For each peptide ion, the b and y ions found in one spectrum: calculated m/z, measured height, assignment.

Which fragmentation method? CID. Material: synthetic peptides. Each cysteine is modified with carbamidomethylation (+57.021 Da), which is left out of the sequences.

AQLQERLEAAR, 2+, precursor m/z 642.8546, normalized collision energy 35
200.103/15 <b2>
246.156/7 <y2>
313.187/9 <b3>
317.193/63 <y3>
358.214/34 <y6 2+>
363.698/1 <b6 2+>
422.735/4 <y7 2+>
441.246/3 <b4>
446.236/17 <y4>
486.765/5 <y8 2+>
520.280/4 <b9 2+>
543.307/17 <y9 2+>
555.799/1 <b10 2+>
559.320/37 <y5>
570.288/8 <b5>
607.336/6 <y10 2+>
715.421/20 <y6>
726.389/15 <b6>
839.473/15 <b7>
844.464/2 <y7>
968.516/100 <b8>
972.522/1 <y8>
1039.553/17 <b9>
1085.606/2 <y9>
1110.590/65 <b10>

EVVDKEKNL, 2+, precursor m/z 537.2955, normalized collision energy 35
229.118/45 <b2>
246.145/27 <y2>
374.240/36 <y3>
414.727/27 <b7 2+>
423.240/73 <y7 2+>
443.214/9 <b4>
471.748/73 <b8 2+>
472.774/55 <y8 2+>
503.282/18 <y4>
631.377/55 <y5>
700.351/18 <b6>
746.404/73 <y6>
828.446/64 <b7>
845.473/100 <y7>

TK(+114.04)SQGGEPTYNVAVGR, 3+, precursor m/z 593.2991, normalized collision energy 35
232.140/9 <y2>
331.209/11 <y3>
344.193/8 <b2>
389.714/4 <y7 2+>
401.688/8 <b7 2+>
402.246/45 <y4>
431.225/2 <b3>
450.215/2 <b8 2+>
488.764/100 <y9 2+>
500.738/4 <b9 2+>
501.314/15 <y5>
553.285/4 <y10 2+>
559.283/5 <b4>
581.796/19 <y11 2+>
610.307/3 <y12 2+>
615.357/25 <y6>
616.305/7 <b5>
639.291/11 <b11 2+>
673.326/4 <b6>
674.336/4 <y13 2+>
688.826/39 <b12 2+>
717.852/10 <y14 2+>
724.344/10 <b13 2+>
773.878/9 <b14 2+>
778.421/8 <y7>
802.369/64 <b7>
879.468/3 <y8>
976.521/12 <y9>
1000.469/2 <b9>

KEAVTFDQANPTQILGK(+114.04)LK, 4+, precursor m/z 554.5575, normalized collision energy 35
251.671/1 <y3 2+>
258.145/3 <b2>
260.197/3 <y2>
265.153/2 <b5 2+>
280.182/1 <y4 2+>
329.182/10 <b3>
336.724/5 <y5 2+>
338.687/2 <b6 2+>
371.233/3 <y9 3+>
393.266/3 <y6 2+>
396.200/10 <b7 2+>
409.247/5 <y10 3+>
428.250/22 <b4>
432.926/4 <y11 3+>
457.295/2 <y7 2+>
460.230/13 <b8 2+>
475.612/7 <y12 3+>
495.748/18 <b9 2+>
502.335/6 <y3>
513.954/48 <y13 3+>
529.298/31 <b5>
556.345/2 <y9 2+>
559.356/26 <y4>
562.977/16 <y14 3+>
596.660/10 <y15 3+>
601.296/2 <b11 2+>
613.367/100 <y10 2+>
629.683/2 <y16 3+>
648.885/54 <y11 2+>
651.820/4 <b12 2+>
652.678/4 <b17 3+>
653.362/5 <y17 3+>
672.440/22 <y5>
676.366/21 <b6>
690.372/3 <b18 3+>
696.376/3 <y18 3+>
712.915/24 <y12 2+>
715.849/10 <b13 2+>
770.428/40 <y13 2+>
772.391/27 <b14 2+>
785.524/6 <y6>
791.393/8 <b7>
828.933/1 <b15 2+>
843.962/4 <y14 2+>
913.583/3 <y7>
919.452/3 <b8>
990.489/1 <b9>

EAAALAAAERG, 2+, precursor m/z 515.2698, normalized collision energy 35
201.087/5 <b2>
232.140/7 <y2>
272.124/4 <b3>
343.161/7 <b4>
344.193/2 <y7 2+>
361.183/25 <y3>
379.711/2 <y8 2+>
415.230/4 <y9 2+>
432.220/59 <y4>
456.245/32 <b5>
477.754/84 <b10 2+>
503.257/62 <y5>
527.282/13 <b6>
574.294/100 <y6>
598.320/18 <b7>
669.357/13 <b8>
687.378/32 <y7>
758.416/12 <y8>
798.399/5 <b9>
829.453/7 <y9>

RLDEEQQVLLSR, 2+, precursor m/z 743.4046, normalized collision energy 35
262.151/4 <y2>
270.192/7 <b2>
358.227/6 <y6 2+>
375.235/4 <y3>
385.219/72 <b3>
386.185/19 <b6 2+>
450.215/7 <b7 2+>
486.777/1 <y8 2+>
488.319/10 <y4>
499.749/10 <b8 2+>
514.262/22 <b4>
556.291/3 <b9 2+>
587.388/7 <y5>
643.305/31 <b5>
656.349/1 <b11 2+>
715.446/8 <y6>
771.363/7 <b6>
843.505/33 <y7>
899.422/18 <b7>
972.547/35 <y8>
998.490/28 <b8>
1101.590/100 <y9>
1111.574/28 <b9>
1216.617/17 <y10>
1224.658/15 <b10>
1311.690/14 <b11>
1329.701/17 <y11>

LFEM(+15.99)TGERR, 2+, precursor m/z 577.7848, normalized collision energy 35
261.160/43 <b2>
331.220/57 <y2>
383.187/29 <y6 2+>
390.202/29 <b3>
521.243/29 <y8 2+>
537.238/43 <b4>
765.367/57 <y6>
894.410/100 <y7>

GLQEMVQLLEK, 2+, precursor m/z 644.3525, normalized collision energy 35
276.155/25 <y2>
299.171/7 <b3>
389.239/25 <y3>
428.214/11 <b4>
430.749/1 <y7 2+>
502.324/39 <y4>
559.254/100 <b5>
615.842/8 <y10 2+>
630.382/51 <y5>
658.323/28 <b6>
729.451/54 <y6>
786.381/23 <b7>
860.491/27 <y7>
899.466/24 <b8>
989.534/43 <y8>
1012.550/59 <b9>
1117.592/5 <y9>
1141.592/28 <b10>

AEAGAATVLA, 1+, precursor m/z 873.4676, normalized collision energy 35
400.183/4 <b5>
471.220/9 <b6>
572.267/12 <b7>
602.351/2 <y7>
671.336/100 <b8>
673.388/5 <y8>
784.420/93 <b9>
802.430/5 <y9>

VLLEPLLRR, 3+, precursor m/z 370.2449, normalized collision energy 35
213.160/9 <b2>
327.724/2 <y5 2+>
392.245/4 <y6 2+>
448.787/100 <y7 2+>
505.329/8 <y8 2+>

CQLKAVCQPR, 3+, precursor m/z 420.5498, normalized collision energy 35
175.119/5 <y1>
265.641/3 <b4 2+>
272.172/48 <y2>
280.634/22 <y4 2+>
289.096/28 <b2>
301.160/5 <b5 2+>
330.168/12 <y5 2+>
350.694/14 <b6 2+>
365.687/5 <y6 2+>
400.230/41 <y3>
402.181/19 <b3>
429.734/28 <y7 2+>
430.710/7 <b7 2+>
486.276/100 <y8 2+>
494.739/7 <b8 2+>
530.276/5 <b4>
543.265/7 <b9 2+>
550.306/9 <y9 2+>
560.261/83 <y4>
601.313/12 <b5>
659.329/9 <y5>
700.381/7 <b6>
730.366/14 <y6>

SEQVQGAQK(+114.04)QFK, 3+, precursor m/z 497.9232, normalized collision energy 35
217.082/15 <b2>
294.181/2 <y2>
332.692/1 <y4 2+>
345.140/5 <b3>
396.722/3 <y5 2+>
422.240/2 <y3>
432.240/2 <y6 2+>
444.209/5 <b4>
460.751/18 <y7 2+>
524.780/11 <y8 2+>
572.267/3 <b5>
574.315/22 <y9 2+>
638.344/100 <y10 2+>
664.378/4 <y4>
673.328/2 <b11 2+>
702.865/2 <y11 2+>
792.436/3 <y5>
920.495/2 <y7>